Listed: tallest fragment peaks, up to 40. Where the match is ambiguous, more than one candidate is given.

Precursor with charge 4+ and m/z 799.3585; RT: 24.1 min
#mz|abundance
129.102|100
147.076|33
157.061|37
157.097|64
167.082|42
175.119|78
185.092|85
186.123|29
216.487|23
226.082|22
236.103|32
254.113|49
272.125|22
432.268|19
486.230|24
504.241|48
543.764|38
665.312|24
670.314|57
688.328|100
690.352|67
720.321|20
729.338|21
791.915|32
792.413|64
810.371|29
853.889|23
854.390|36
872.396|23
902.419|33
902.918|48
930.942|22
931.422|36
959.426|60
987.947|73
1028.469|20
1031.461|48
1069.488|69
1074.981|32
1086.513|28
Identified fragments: 175.119 [y1+ +R], 432.268 [y3+ +TR], 690.352 [y5+ +EE], 1086.513 [y9+], 543.764 [y9++], 486.230 [y12+++ +QNQ], 810.371 [y13++ +Y], 853.889 [y14++ +S], 902.419 [y15++ +P], 987.947 [y18++ +GGG], 1031.461 [y19++ +S], 1074.981 [y20++ +S], 186.123 [b2+ +GK], 504.241 [b6+], 688.328 [b8+ +PS], 1069.488 [y9-NH3+], 720.321 [y12-NH3++], 670.314 [b8-H2O+], 854.390 [b10-H2O+], 1028.469 [b12-H2O+], 157.097 [int(SP-CO)], 167.082 [int(SP-H2O)], 185.092 [int(SP)], 254.113 [int(SSP-H2O)], 272.125 [int(SSP)], 902.918 [y15++ isotope]
Putative peptide: GKGSSSPSPSSSSSGGGPSYQNQPPSDEETRR
Chance of being right: 99%
Not ruled out: -
Modifications: none; Theoretical neutral mass: 3193.4144 Da; Explained intensity: 69%; Bonds covered: 14 of 31; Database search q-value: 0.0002; Measured neutral mass: 3193.405 Da; Stretches of unproven order: G1-K2, G3-S6, P7-S8, P9-S12, Q21-Q23, P24-D27, T30-R31

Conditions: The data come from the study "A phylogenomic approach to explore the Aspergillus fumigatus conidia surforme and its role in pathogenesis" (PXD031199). The sample: material: conidial surface peptides (trypsin shaving); medium: potato dextrose agar. The proteins had been digested by trypsin. Instrument used: Q Exactive HF.